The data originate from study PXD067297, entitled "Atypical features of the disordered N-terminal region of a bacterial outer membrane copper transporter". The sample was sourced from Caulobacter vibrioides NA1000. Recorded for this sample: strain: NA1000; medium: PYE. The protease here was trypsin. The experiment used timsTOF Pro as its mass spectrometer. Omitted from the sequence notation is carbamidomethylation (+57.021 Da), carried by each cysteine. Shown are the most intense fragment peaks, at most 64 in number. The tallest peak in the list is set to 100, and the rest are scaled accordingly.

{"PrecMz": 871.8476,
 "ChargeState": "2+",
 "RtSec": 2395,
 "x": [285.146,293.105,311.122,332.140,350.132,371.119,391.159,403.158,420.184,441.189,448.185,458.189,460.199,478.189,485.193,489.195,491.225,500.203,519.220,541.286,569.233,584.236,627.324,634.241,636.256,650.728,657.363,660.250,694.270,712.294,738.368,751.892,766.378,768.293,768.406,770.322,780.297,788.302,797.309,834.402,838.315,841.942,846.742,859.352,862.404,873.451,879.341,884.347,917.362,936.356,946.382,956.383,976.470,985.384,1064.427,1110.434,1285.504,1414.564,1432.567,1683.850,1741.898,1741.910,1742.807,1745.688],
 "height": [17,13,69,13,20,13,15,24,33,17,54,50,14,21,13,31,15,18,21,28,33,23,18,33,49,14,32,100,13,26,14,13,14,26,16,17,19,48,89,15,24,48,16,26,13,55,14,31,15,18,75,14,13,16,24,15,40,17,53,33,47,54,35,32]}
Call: GGDAFADYSAGASDFYE 99%
PTMs: none
Formula: C77H99N17O30
Mass error: +3.6 ppm
Explained intensity: 43%
Bonds covered: 9 of 16
Protein match: TonB-dependent receptor (CCNA_00858, A0A0H3C6P3)
Organism: Caulobacter vibrioides
Observed mass: 1741.681 Da
Termini: one end was not made by the enzyme
Residues the ladder does not order: G1-F5, G11-A12, S13-D14, Y16-E17
Annotation: y5 at 660.250; b8 at 797.309; y9 at 946.382; y2 at 311.122; b5 at 448.185; b15 at 1432.567; y3 at 458.189; y7 at 788.302; b14 at 1285.504; a5 at 420.184; b7 at 634.241; b9 at 884.347; y8 at 859.352; b6 at 519.220; internal ADY at 350.132; b15-H2O at 1414.564; a6 at 491.225; internal GDAF at 391.159